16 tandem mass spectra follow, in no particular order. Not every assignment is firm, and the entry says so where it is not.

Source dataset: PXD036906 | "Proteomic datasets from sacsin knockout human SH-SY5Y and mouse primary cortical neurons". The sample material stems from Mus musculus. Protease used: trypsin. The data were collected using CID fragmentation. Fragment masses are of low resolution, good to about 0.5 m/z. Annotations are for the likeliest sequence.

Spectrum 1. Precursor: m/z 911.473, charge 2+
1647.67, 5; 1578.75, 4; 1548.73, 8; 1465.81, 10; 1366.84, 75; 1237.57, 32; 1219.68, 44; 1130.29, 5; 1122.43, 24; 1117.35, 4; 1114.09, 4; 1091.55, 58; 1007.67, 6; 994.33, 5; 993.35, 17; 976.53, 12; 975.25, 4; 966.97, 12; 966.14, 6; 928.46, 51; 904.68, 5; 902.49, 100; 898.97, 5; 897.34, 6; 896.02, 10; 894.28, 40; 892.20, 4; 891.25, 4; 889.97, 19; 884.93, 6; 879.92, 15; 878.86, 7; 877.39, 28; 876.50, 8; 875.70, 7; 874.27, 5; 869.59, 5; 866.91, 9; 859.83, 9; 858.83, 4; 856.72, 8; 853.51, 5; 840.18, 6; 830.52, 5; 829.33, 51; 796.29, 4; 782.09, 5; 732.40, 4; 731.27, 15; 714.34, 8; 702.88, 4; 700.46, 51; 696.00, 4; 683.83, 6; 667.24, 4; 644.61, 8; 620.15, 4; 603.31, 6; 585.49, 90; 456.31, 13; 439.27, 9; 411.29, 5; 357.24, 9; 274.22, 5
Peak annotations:
y2 274.22
y5 585.49
y6 700.46
y7 829.33
y8 928.46
y9 1091.55
y10 1219.68
y11 1366.84
y11++ 683.83
y12 1465.81
y13 1578.75
b3 357.24
b4 456.31
b5 603.31
b6 731.27
b7 894.28
b8 993.35
b9 1122.43
b10 1237.57
b13 1548.73
b14 1647.67
b4-NH3 439.27
b6-NH3 714.34
b7-H2O 876.50
b7-NH3 877.39
b8-NH3 976.53
prec-H2O++ 902.49
b6 isotope 732.40
y7 isotope 830.52
b8 isotope 994.33
Best hit: QDLVFQYVEDPTIVR [high, 99%]
Backbone bonds with an ion: 11 of 14
Protein match: Plexin-A4 (Plxna4, Q80UG2)
Neutral mass: 1820.931 Da

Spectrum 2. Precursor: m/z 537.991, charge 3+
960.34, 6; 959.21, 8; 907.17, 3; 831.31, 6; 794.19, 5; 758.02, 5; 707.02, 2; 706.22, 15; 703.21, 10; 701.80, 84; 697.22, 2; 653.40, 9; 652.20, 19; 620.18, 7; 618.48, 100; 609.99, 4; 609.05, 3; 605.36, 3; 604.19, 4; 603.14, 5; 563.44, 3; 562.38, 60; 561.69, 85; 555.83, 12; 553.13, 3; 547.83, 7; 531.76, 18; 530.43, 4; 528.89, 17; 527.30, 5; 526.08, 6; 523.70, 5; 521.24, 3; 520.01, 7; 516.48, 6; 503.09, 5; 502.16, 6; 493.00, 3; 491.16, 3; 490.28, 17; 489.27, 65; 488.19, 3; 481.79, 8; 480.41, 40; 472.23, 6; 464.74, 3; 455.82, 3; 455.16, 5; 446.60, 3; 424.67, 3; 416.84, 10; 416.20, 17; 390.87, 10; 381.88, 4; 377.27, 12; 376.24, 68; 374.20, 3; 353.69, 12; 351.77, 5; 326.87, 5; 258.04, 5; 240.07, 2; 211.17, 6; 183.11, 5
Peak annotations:
y1 376.24
y2 489.27
y3 652.20
y4++ 390.87
y5++ 455.16
b5 831.31
b5++ 416.20
b6++ 480.41
b8++ 618.48
b7++ or y7++ 561.69
prec-H2O+++ 531.76
y1 isotope 377.27
y3 isotope 653.40
Best hit: (+229.16)-YPIVEQYLK(+229.16) picked at isotope +1 [high, 99%]
Backbone bonds with an ion: 5 of 8
Protein match: Pannexin-1 (Panx1, Q9JIP4)
Neutral mass: 1610.951 Da (M+1 peak)

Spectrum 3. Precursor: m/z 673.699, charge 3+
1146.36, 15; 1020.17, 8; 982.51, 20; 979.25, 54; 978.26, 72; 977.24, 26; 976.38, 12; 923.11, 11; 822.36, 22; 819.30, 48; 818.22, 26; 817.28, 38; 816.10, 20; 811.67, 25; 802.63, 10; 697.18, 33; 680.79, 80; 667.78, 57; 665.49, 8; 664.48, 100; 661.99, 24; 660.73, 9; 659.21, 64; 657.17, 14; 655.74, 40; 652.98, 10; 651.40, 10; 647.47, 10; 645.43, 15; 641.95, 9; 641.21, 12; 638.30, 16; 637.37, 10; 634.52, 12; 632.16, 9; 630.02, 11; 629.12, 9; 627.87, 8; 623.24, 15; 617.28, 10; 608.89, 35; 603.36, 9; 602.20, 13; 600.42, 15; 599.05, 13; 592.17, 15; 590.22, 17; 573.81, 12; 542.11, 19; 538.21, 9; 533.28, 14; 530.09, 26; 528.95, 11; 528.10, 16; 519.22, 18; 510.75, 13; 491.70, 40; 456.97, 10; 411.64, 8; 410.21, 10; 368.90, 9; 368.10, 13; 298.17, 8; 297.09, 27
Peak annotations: none made
Best hit: unknown
Neutral mass: 2018.075 Da

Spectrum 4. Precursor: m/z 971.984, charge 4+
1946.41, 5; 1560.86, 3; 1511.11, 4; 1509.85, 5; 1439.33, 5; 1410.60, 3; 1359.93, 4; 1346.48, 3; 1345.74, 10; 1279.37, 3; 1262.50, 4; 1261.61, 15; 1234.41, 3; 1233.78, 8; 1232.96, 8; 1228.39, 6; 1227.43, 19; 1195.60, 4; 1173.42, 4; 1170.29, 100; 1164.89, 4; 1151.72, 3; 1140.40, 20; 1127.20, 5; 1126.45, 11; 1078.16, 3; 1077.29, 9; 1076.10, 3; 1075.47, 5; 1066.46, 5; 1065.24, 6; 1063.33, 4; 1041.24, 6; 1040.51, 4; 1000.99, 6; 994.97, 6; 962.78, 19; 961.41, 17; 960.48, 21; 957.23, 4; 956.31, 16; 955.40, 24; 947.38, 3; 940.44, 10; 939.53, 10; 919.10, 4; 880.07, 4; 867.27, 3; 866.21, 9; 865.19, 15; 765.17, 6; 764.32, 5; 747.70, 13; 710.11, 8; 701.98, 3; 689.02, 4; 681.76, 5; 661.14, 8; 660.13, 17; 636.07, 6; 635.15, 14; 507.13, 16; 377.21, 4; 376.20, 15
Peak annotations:
y1 376.20
y2 507.13
y3 635.15
y4 764.32
y5 865.19
y7 1065.24
y11++ 710.11
y18++ 1151.72
b12++ 747.70
b16++ 1076.10
b18++ 1140.40
b20++ 1232.96
b21++ 1261.61
b23++ 1345.74
b26++ 1509.85
y6-H2O 960.48
y1 isotope 377.21
y3 isotope 636.07
y5 isotope 866.21
Best hit: (+229.16)-SN(+0.98)TQPSSC(+57.02)SSEVSK(+229.16)PDGAGEGPAQSLTEQMK(+229.16) picked at isotope +2 [low, 45%]; else (+229.16)-SNTQPSSC(+57.02)SSEVSK(+229.16)PDGAGEGPAQSLTEQMK(+229.16) picked at isotope +3 [very low, 30%]; else (+229.16)-SNTQ(+0.98)PSSC(+57.02)SSEVSK(+229.16)PDGAGEGPAQSLTEQMK(+229.16) picked at isotope +2 [very low, 15%]
Protein match: Sequestosome-1 (Sqstm1, Q64337)
Neutral mass: 3883.907 Da (M+2 peak)

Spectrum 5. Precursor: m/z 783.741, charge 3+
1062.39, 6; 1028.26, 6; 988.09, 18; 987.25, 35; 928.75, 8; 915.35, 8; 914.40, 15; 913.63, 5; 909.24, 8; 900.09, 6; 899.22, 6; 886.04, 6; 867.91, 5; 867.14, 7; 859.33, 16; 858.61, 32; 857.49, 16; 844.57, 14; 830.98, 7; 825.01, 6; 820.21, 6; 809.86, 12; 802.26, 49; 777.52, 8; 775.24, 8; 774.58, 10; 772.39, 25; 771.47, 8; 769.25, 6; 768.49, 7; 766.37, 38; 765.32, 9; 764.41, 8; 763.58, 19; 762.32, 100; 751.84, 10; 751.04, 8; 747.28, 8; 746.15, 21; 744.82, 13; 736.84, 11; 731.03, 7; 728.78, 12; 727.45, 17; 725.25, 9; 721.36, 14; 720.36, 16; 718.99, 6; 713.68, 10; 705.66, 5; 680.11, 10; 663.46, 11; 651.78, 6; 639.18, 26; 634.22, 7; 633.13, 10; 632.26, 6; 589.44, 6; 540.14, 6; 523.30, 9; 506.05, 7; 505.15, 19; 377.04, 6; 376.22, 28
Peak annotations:
y1 376.22
y2 505.15
y3 633.13
y4 746.15
y5 909.24
y8++ 651.78
y10++ 765.32
b5 820.21
b9++ 639.18
b10++ 720.36
b12++ 858.61
b14++ 987.25
b6-H2O 899.22
b11++ or b5-H2O 802.26
prec-H2O+++ 777.52
y1 isotope 377.04
y2 isotope 506.05
y4 isotope 747.28
Best hit: (+229.16)-QMPSFPEMVYYIQEK(+229.16) picked at isotope +1 [high, 99%]
Backbone bonds with an ion: 8 of 14
Protein match: Proteasome adapter and scaffold protein ECM29 (Ecpas, Q6PDI5)
Neutral mass: 2348.201 Da (M+1 peak)

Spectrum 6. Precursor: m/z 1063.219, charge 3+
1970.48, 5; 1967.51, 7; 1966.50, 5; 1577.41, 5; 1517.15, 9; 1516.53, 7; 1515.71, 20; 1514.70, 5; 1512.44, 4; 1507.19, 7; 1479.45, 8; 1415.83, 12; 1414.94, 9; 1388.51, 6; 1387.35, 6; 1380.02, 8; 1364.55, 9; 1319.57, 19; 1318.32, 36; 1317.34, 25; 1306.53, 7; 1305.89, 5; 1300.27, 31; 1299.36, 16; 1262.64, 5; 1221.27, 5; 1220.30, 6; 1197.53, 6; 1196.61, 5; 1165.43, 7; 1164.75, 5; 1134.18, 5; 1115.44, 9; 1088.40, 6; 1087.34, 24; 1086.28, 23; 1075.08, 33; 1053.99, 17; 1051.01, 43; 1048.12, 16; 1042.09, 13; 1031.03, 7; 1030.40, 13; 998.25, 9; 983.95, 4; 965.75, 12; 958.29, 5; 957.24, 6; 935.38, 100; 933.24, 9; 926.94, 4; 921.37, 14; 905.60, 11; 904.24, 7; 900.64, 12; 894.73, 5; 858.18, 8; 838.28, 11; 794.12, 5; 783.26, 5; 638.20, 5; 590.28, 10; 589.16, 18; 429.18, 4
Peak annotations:
y5 589.16
y8 858.18
y12 1220.30
y13 1317.34
y14++ 838.28
y19++ 1051.01
y20++ 1115.44
y21++ 1196.61
y25++ 1414.94
b2 429.18
b5 794.12
b6 957.24
b7 1086.28
b13++ 935.38
b18++ 1164.75
y10-H2O 998.25
b8-H2O 1165.43
b15-H2O++ 1048.12
y16-NH3++ or y16-H2O++ 921.37
Best hit: (+229.16)-QAFSMYEPGSALK(+229.16)PFGGTPGDELATR picked at isotope +2 [high, 98%]
Backbone bonds with an ion: 10 of 25
Protein match: ARF GTPase-activating protein GIT1 (Git1, Q68FF6)
Neutral mass: 3186.635 Da (M+2 peak)

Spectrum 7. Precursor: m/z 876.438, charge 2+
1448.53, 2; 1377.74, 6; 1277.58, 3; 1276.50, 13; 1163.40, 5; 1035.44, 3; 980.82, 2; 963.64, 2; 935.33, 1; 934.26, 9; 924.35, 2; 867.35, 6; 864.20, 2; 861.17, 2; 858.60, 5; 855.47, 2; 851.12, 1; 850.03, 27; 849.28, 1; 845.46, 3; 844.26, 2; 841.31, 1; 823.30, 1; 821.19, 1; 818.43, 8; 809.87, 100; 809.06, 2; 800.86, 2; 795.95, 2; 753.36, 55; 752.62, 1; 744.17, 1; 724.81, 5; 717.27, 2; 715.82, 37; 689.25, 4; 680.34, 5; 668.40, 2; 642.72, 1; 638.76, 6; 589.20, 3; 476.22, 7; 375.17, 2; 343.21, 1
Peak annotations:
y4 375.17
y5 476.22
y6 589.20
y7 717.27
y8 818.43
b7 934.26
b8 1035.44
b9 1163.40
b10 1276.50
b11 1377.74
b12 1448.53
prec-H2O++ 867.35
b7 isotope 935.33
b10 isotope 1277.58
Best hit: (+229.16)-AC(+57.02)GDSTLTQITAGLD [fairly high, 90%]
Backbone bonds with an ion: 6 of 14
Protein match: Guanine nucleotide-binding protein G(I)/G(S)/G(T) subunit beta-2 (Gnb2, P62880)
Neutral mass: 1750.861 Da

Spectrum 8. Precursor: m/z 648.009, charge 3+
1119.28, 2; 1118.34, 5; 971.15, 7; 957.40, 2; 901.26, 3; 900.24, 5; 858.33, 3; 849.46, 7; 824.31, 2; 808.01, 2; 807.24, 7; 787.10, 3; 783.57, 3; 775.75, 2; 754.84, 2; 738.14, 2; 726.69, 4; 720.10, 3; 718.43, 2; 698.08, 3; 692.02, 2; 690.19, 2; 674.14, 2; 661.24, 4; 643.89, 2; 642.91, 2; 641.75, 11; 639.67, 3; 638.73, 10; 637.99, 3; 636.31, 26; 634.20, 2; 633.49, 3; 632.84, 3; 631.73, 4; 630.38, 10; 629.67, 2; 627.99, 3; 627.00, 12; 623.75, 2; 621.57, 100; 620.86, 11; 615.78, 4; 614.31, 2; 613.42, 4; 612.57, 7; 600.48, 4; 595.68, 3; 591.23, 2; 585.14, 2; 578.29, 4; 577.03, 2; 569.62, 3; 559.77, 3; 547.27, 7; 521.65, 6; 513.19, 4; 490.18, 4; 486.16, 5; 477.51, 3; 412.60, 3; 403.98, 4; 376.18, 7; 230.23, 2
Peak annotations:
y1 376.18
y2 490.18
y3 547.27
y4 661.24
y7++ 521.65
y8++ 578.29
y13++ 858.33
b7 787.10
b8 900.24
b10 1118.34
b10++ 559.77
b13++ 726.69
a6 630.38
b8 isotope 901.26
b10 isotope 1119.28
Best hit: LITNSEEIAFYNGNK(+229.16) [high, 99%]
Backbone bonds with an ion: 8 of 14
Protein match: ATP-binding cassette sub-family D member 3 (Abcd3, P55096)
Neutral mass: 1941.005 Da

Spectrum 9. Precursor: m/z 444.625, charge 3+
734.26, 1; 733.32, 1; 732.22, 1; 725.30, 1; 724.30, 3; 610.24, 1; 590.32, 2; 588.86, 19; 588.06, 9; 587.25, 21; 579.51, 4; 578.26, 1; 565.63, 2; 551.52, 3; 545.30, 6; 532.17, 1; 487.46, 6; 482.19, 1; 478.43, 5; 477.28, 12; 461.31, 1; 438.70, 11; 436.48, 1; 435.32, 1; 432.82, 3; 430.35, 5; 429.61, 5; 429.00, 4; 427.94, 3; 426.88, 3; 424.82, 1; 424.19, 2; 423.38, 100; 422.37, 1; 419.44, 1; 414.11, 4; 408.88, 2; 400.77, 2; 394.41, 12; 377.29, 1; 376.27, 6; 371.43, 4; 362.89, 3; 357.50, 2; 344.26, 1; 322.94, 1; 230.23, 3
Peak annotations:
y1 376.27
y2 477.28
y3 590.32
b4++ 371.43
b5++ 427.94
prec-H2O+++ 438.70
y1 isotope 377.29
Best hit: (+229.16)-NIQRLTK(+229.16) picked at isotope +1 [low, 50%]; else (+229.16)-RLQNLTK(+229.16) picked at isotope +1 [very low, 10%]
Neutral mass: 1330.853 Da (M+1 peak)

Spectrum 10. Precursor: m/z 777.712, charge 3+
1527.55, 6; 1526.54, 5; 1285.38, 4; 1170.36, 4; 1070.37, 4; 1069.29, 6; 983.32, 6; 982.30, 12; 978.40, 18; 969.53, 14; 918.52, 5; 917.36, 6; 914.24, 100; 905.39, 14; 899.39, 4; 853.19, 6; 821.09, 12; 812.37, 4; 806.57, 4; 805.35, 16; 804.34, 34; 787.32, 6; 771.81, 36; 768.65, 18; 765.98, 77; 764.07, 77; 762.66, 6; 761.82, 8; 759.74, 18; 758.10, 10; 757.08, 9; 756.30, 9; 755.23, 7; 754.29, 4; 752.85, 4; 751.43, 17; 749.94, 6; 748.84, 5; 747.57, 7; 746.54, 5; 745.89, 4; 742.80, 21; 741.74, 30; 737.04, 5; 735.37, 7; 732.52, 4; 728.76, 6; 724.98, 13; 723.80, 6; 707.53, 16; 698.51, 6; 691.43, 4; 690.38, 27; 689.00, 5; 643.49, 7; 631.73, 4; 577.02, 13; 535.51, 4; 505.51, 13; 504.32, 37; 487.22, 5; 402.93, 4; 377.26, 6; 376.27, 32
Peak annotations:
y1 376.27
y2 504.32
y3 690.38
y4 804.34
b6 982.30
b7 1069.29
b8 1170.36
b9 1285.38
b9++ 643.49
b10++ 707.53
b11 1526.54
b11++ 764.07
b12++ 821.09
b13++ 914.24
b14++ 978.40
y2-NH3 487.22
y4-NH3 787.32
b13-H2O++ or b13-NH3++ 905.39
y1 isotope 377.26
y2 isotope 505.51
y3 isotope 691.43
y4 isotope 805.35
b6 isotope 983.32
b7 isotope 1070.37
Best hit: (+229.16)-DSYEEESTDQINWQK(+229.16) picked at isotope +1 [high, 98%]
Backbone bonds with an ion: 9 of 14
Protein match: Exonuclease 3'-5' domain-containing protein 2 (Exd2, Q8VEG4)
Neutral mass: 2330.114 Da (M+1 peak)

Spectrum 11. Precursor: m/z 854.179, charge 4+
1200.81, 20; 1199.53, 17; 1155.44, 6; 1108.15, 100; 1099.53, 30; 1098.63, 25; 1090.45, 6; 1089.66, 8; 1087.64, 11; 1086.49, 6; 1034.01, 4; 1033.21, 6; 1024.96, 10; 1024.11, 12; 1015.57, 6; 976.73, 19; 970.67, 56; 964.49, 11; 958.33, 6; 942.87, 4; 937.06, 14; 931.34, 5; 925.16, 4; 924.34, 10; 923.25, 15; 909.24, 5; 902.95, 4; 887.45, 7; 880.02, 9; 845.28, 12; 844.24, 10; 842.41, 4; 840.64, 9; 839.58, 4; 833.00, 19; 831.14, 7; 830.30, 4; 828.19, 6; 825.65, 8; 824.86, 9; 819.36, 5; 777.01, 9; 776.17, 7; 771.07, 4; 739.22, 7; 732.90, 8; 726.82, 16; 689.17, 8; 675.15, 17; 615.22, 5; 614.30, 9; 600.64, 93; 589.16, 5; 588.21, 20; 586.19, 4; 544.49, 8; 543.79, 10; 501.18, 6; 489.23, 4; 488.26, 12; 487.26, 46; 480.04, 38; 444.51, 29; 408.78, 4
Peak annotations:
y5 487.26
y6 588.21
y7 689.17
y9 923.25
b3 501.18
b4 614.30
b7 887.45
b8 958.33
b9 1086.49
b10 1199.53
y21-H2O++ 1098.63
b17-H2O++ 1024.11
y5 isotope 488.26
y6 isotope 589.16
y9 isotope 924.34
Best hit: (+229.16)-TVAISDAAQLPQDYC(+57.02)TTPGGTLFSTTPGGTR picked at isotope +1 [fairly high, 90%]
Backbone bonds with an ion: 10 of 30
Protein match: Eukaryotic translation initiation factor 4E-binding protein 2 (Eif4ebp2, P70445)
Neutral mass: 3412.687 Da (M+1 peak)

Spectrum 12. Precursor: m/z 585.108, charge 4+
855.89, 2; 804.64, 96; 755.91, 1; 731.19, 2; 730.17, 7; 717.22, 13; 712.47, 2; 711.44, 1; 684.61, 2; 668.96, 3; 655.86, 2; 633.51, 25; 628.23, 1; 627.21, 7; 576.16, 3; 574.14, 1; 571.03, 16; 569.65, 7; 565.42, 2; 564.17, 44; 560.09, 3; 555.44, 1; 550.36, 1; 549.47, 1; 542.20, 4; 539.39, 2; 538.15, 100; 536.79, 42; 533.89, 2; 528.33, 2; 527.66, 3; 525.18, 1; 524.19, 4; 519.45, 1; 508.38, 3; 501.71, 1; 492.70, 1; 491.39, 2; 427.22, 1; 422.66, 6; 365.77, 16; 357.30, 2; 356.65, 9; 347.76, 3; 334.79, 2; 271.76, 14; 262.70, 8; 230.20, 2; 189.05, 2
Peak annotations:
y4 627.21
y8++ 633.51
y12++ 804.64
y13+++ 655.86
y15+++ 717.22
b5++ 365.77
b13+++ 571.03
b5-H2O++ 356.65
b9++ or y12+++ 536.79
y4 isotope 628.23
Best hit: TSPSK(+229.16)PSSAPALK(+229.16)PGPK(+229.16) [high, 99%]
Backbone bonds with an ion: 5 of 16
Protein match: Microtubule-associated protein 4 (Map4, P27546)
Neutral mass: 2336.403 Da

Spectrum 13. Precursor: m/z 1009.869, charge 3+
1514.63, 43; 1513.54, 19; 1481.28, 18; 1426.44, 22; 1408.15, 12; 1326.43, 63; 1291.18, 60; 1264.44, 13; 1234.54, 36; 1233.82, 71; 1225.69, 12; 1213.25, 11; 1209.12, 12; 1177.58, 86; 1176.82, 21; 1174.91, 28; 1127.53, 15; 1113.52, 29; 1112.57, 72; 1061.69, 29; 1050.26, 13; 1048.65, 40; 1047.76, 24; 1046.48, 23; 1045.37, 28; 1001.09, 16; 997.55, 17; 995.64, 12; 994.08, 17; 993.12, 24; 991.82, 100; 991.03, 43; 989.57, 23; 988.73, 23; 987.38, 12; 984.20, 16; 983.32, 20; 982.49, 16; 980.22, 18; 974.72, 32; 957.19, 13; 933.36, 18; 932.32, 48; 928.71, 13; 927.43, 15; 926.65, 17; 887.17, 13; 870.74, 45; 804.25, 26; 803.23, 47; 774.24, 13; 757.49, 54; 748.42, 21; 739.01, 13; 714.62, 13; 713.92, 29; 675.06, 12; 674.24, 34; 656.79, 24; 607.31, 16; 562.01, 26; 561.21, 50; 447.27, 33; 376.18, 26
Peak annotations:
y1 376.18
y2 447.27
y3 561.21
y4 674.24
y5 803.23
y6 932.32
y7 1045.37
y15++ 988.73
y17++ 1127.53
y19++ 1264.44
b4 774.24
b5 887.17
b6 1050.26
b7++ 607.31
b8++ 656.79
b9 1426.44
b9++ 713.92
b12++ 870.74
b14++ 991.82
b15++ 1047.76
b16++ 1112.57
b17++ 1176.82
b18++ 1233.82
b20++ 1326.43
b14-H2O++ 982.49
b10-H2O++ or y11-H2O++ 748.42
y11++ or b10++ 757.49
b10 or y11 1513.54
y4 isotope 675.06
y5 isotope 804.25
y6 isotope 933.36
y7 isotope 1046.48
Best hit: (+229.16)-RLC(+57.02)DLYYVNSPELELEELNAK(+229.16) picked at isotope +1 [medium, 65%]; else (+229.16)-RLC(+57.02)DLYYVN(+0.98)SPELELEELNAK(+229.16) [very low, 30%]
Protein match: [Pyruvate dehydrogenase (acetyl-transferring)] kinase isozyme 1, mitochondrial (Pdk1, Q8BFP9)
Neutral mass: 3026.585 Da (M+1 peak)

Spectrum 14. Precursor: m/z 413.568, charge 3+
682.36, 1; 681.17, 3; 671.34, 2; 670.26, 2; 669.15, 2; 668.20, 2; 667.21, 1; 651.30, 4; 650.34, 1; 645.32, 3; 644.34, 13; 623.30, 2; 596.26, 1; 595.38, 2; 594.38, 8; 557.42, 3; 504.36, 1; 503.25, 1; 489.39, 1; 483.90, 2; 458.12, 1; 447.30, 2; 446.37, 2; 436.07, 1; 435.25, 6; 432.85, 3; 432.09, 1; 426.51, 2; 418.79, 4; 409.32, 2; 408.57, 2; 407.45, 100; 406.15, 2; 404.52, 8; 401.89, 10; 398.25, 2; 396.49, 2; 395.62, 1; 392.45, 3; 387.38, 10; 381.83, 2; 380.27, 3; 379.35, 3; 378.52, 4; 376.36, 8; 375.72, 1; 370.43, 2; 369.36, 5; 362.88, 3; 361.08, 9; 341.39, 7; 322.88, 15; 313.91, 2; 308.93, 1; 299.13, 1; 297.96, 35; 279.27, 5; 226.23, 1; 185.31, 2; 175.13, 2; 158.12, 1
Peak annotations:
y1 175.13
y3 369.36
y5 594.38
y5++ 297.96
y6++ 341.39
b3 557.42
b4 644.34
b4++ 322.88
b6++ 435.25
prec-H2O+++ 407.45
y3 isotope 370.43
y5 isotope 595.38
b4 isotope 645.32
Best hit: (+229.16)-QAQSPQPPR picked at isotope +1 [fairly high, 85%]
Backbone bonds with an ion: 4 of 8
Protein match: Synapsin-3 (Syn3, Q8JZP2)
Neutral mass: 1237.682 Da (M+1 peak)

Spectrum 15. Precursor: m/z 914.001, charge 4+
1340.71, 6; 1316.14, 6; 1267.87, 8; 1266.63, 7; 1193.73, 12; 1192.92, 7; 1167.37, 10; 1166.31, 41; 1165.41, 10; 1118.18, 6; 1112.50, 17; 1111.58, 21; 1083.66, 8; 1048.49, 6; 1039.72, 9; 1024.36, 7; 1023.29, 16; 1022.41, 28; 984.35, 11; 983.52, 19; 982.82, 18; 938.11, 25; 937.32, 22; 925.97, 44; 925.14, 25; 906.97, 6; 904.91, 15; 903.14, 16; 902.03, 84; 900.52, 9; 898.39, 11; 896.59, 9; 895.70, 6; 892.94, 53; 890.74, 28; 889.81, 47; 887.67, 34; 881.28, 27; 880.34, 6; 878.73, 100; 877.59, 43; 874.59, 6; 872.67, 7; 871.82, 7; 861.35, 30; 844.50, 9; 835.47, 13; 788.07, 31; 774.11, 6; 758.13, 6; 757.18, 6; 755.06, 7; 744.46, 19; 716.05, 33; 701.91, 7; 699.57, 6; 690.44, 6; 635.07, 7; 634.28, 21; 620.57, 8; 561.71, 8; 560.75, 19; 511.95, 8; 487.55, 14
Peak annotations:
y9 1022.41
y9++ 511.95
y10++ 690.44
y15++ 889.81
y16++ 925.97
y17++ 983.52
y18++ 1039.72
y20++ 1111.58
y21++ 1192.92
y22++ 1266.63
b4++ 487.55
b5++ 560.75
b6++ 634.28
b7++ 716.05
b8++ 744.46
b9++ 788.07
b11++ 902.03
b18+++ 877.59
b3 or b10++ 844.50
y9 isotope 1023.29
Best hit: (+229.16)-AK(+229.16)WEFFYGSLDAPSSGAK(+229.16)PPEQVLPSR picked at isotope +1 [high, 99%]
Backbone bonds with an ion: 11 of 26
Protein match: PH and SEC7 domain-containing protein 1 (Psd, Q5DTT2)
Neutral mass: 3651.975 Da (M+1 peak)

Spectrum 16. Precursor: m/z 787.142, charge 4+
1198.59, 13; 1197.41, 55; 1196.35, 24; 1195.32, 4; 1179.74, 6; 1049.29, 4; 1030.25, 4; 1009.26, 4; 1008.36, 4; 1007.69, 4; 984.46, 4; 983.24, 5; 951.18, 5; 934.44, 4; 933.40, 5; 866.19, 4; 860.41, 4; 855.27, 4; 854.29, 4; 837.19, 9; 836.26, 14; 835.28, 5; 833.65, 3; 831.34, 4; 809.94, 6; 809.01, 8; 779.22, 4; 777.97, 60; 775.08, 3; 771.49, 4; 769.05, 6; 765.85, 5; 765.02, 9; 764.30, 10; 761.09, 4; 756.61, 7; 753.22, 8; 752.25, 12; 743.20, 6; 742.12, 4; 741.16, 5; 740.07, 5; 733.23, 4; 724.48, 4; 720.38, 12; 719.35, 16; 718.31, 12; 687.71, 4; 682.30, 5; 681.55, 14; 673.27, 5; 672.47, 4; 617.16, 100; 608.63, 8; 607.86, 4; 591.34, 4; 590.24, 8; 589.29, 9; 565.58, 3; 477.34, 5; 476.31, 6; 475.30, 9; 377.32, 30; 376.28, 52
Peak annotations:
y1 376.28
y12++ 752.25
y13++ 809.01
y16++ 951.18
y20++ 1179.74
y5 or b13++ 764.30
Best hit: (+229.16)-LGAGEEDEVNGNLLETDAEGHSEATK(+229.16) picked at isotope +2 [medium, 65%]
Neutral mass: 3144.539 Da (M+2 peak)